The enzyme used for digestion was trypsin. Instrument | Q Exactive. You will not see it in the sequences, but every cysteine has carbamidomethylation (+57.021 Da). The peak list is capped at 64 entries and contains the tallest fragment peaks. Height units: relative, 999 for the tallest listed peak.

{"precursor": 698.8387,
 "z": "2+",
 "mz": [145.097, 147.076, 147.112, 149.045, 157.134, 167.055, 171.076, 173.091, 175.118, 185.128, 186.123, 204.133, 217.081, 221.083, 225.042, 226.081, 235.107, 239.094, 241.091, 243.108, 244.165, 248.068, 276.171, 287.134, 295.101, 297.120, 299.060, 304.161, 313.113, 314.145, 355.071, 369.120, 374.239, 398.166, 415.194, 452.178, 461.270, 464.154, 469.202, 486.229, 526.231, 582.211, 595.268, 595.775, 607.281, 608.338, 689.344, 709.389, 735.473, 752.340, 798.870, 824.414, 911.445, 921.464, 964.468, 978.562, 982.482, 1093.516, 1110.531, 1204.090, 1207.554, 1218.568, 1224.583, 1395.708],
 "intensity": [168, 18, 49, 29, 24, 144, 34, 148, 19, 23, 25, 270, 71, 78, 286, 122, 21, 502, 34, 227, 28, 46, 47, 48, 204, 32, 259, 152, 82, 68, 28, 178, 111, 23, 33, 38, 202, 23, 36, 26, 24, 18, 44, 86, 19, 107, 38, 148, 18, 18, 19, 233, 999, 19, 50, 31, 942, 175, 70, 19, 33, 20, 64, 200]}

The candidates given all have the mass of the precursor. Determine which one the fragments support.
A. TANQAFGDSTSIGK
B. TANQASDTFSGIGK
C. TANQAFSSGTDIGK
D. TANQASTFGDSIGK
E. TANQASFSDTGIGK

Answer: B
Ion types: b and y; matched: 10 for A, 15 for B, 10 for C, 11 for D and 12 for E.

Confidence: 0.99
Assigned peaks: 147.112 -> y(1), 204.133 -> y(2), 374.239 -> y(4), 461.270 -> y(5), 608.338 -> y(6), 709.389 -> y(7), 824.414 -> y(8), 911.445 -> y(9), 982.482 -> y(10), 1110.531 -> y(11), 1224.583 -> y(12), 173.091 -> b(2), 287.134 -> b(3), 415.194 -> b(4), 486.229 -> b(5), 186.123 -> y(2)-18, 964.468 -> y(10)-18, 1093.516 -> y(11)-17, 1207.554 -> y(12)-17, 398.166 -> b(4)-17, 469.202 -> b(5)-17, 145.097 -> a(2), 217.081 -> internal-DT, 235.107 -> internal-FS, 243.108 -> internal-NQ, 314.145 -> internal-ANQ